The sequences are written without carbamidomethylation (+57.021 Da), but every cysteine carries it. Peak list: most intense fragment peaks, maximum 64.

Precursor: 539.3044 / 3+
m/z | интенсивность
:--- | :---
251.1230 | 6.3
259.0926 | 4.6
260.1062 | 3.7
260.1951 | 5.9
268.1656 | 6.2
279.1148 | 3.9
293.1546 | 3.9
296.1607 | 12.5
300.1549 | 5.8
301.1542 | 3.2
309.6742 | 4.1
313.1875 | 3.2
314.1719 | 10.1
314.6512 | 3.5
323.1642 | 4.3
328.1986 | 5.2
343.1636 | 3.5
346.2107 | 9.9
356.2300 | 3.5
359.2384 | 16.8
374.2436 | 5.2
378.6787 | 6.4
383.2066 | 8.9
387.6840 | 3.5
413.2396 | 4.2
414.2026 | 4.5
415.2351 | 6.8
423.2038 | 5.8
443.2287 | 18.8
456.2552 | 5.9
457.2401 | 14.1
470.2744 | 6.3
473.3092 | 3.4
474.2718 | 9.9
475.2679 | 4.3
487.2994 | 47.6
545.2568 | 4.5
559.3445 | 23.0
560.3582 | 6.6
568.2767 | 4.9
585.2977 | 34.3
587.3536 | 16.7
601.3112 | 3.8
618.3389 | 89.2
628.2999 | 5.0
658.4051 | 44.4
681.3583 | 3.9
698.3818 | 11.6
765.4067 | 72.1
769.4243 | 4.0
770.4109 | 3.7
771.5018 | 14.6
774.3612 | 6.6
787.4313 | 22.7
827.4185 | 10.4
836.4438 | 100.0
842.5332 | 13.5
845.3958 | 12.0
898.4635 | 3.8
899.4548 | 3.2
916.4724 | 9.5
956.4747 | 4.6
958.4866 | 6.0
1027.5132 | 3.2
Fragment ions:
y2 +LK: 260.1951
y5 +AEV: 559.3445
y6 +V: 658.4051
y7 +L: 771.5018
y8 +A: 842.5332
b5: 545.2568
b7 +TQ: 774.3612
b7++: 387.6840
b8 +A: 845.3958
b8++: 423.2038
b9 +L: 958.4866
b6-H2O: 628.2999
b6-H2O++: 314.6512
b7-H2O++: 378.6787
b8-H2O++: 414.2026
Best match: SKEEATQALVAEVLK, 90%
Modifications: none | Explained intensity: 20% | Bonds covered: 6 of 14 | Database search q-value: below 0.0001 | Taxon: Myxococcus xanthus | Measured neutral mass: 1614.891 Da | Stretches of unproven order: S1-A5, T6-Q7, A11-V13, L14-K15
Likely co-fragmented peptide: NKLNDLEEALQQAK (3+, m/z 538.62): y3 346.2107, b3 356.2300, b4 470.2744, b5 585.2977, y5 587.3536, b6 698.3818, y7 787.4313, b7 827.4185, y8 916.4724

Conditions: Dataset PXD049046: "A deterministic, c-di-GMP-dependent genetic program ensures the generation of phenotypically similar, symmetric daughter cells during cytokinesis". The biological source of the sample is Myxococcus xanthus. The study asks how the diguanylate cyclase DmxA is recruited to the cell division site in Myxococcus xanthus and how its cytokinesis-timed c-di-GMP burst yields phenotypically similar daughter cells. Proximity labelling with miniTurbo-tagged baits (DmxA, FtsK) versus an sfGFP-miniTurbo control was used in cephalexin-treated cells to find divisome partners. Sample conditions: material: cells; treatment: biotin 100 µM and cephalexin 35 µg/ml; time: 4 h; medium: 1% CTT liquid medium; extract: streptavidin enrichment of biotinylated proteins, on-bead tryptic digest. The digest was prepared with trypsin. Note that the data were acquired on Orbitrap Exploris 480 with HCD fragmentation.